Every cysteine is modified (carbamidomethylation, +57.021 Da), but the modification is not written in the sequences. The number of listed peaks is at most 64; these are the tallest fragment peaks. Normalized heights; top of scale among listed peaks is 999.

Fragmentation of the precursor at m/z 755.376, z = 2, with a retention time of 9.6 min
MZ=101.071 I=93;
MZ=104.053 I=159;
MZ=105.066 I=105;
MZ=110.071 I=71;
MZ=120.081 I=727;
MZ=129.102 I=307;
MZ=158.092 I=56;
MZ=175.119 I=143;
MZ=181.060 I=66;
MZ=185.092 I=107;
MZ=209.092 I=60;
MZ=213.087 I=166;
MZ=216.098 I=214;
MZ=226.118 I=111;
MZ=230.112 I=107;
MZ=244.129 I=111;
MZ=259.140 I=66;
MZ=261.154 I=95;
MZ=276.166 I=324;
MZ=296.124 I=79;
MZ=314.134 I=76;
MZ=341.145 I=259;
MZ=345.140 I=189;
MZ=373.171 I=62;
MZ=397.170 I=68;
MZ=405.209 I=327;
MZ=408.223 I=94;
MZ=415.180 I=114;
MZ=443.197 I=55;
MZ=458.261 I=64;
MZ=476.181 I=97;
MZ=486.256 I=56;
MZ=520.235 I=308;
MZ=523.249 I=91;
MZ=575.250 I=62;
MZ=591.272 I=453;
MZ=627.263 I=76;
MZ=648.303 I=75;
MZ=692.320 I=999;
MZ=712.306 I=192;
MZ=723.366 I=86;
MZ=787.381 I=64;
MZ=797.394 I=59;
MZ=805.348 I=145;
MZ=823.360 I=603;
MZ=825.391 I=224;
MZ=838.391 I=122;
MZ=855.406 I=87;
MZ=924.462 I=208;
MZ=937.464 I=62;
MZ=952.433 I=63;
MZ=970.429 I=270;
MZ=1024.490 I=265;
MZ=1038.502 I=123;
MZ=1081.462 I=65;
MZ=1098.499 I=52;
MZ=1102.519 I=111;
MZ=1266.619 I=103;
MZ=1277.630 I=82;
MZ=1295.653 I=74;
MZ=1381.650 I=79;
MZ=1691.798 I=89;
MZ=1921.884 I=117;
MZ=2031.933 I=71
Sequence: KDEISVDSLDFNK
Estimated confidence: 99%
Modifications: none
Formula: C65H104N16O25
Theoretical neutral mass: 1508.7359 Da
Matched intensity: 26%
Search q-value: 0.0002
Neutral mass: 1508.737 Da
Residues whose order the peaks leave open: S8-L9, N12-K13
Peak labels:
y_2 261.154
y_3 408.223
y_4 523.249
y_6 723.366
y_7 838.391
y_8 937.464
y_9 1024.490
y_11 1266.619
y_12 1381.650
b_2 244.129
b_3 373.171
b_4 486.256
b_7 787.381
b_10 1102.519
y_1-H2O 129.102
b_2-H2O 226.118
a_4 458.261
F immonium 120.081

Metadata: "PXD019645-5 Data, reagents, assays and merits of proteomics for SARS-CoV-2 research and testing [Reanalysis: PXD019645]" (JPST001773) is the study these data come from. Enzymatic digestion was performed using trypsin. Recorded on Orbitrap Fusion Lumos.